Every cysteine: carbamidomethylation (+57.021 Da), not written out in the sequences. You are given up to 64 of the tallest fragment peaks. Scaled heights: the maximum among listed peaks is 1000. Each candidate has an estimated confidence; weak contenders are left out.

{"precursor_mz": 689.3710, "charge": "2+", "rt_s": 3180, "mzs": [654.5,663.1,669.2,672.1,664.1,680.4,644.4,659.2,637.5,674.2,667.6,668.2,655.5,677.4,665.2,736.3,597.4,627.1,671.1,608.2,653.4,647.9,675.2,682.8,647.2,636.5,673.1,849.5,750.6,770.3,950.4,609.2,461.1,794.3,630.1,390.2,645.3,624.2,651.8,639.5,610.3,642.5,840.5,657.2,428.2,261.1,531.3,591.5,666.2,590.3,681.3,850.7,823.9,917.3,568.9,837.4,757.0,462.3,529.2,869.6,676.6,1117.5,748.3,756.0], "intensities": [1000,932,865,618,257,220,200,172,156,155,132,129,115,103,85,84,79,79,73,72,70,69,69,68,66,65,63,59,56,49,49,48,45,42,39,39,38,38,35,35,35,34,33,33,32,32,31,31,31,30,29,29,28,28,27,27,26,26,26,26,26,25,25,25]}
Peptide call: unknown

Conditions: The digesting enzyme was trypsin. The fragmentation method was CID. The fragment scans are low resolution (about ±0.5 m/z).